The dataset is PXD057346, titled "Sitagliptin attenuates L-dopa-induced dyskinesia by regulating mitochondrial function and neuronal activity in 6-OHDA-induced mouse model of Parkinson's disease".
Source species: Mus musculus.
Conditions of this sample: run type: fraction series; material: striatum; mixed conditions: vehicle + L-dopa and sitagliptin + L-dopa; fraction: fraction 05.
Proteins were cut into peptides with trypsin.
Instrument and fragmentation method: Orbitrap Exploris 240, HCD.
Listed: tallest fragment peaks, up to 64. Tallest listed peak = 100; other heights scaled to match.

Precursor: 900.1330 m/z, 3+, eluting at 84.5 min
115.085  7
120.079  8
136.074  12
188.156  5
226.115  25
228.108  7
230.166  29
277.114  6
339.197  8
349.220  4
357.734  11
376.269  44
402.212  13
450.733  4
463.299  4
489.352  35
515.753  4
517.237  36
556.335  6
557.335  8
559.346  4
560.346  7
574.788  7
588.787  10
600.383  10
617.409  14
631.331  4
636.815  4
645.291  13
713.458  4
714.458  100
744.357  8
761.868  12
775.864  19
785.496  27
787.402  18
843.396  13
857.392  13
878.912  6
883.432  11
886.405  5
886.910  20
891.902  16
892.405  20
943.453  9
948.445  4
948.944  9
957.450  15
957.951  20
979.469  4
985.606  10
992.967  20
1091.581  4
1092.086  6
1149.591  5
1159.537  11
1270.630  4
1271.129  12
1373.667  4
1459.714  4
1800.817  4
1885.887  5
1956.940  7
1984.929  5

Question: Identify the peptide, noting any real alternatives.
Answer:
* [TMT6plex]-GN[Deamidated]DQVRFELTC[Carbamidomethyl]YSLAPQIK[TMT6plex] 0.98

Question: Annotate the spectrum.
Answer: 376.27 -> y1, 489.35 -> y2, 617.41 -> y3, 714.46 -> y4, 357.73 -> y4^2+, 785.50 -> y5, 985.61 -> y7, 1091.58 -> y16^2+, 402.21 -> b2, 517.24 -> b3, 645.29 -> b4, 744.36 -> b5, 450.73 -> b6^2+, 588.79 -> b8^2+, 775.86 -> b11^2+, 857.39 -> b12^2+, 1800.82 -> b13, 957.45 -> b14^2+, 1984.93 -> b15, 992.97 -> b15^2+, 600.38 -> y3-NH3, 349.22 -> y4-NH3^2+, 883.43 -> b6-NH3, 515.75 -> b7-NH3^2+, 1159.54 -> b8-NH3, 636.82 -> b9-NH3^2+, 1373.67 -> b10-NH3, 891.90 -> b13-H2O^2+, 948.45 -> b14-H2O^2+, 948.94 -> b14-NH3^2+, 1956.94 -> a15, 226.12 -> int. PQ, 277.11 -> int. FE, 339.20 -> int. PQI, 120.08 -> imm(F), 136.07 -> imm(Y), 230.17 -> cleaved tag, 892.41 -> b13-H2O^2+ M+1, 957.95 -> b14^2+ M+1, 1092.09 -> y16^2+ M+1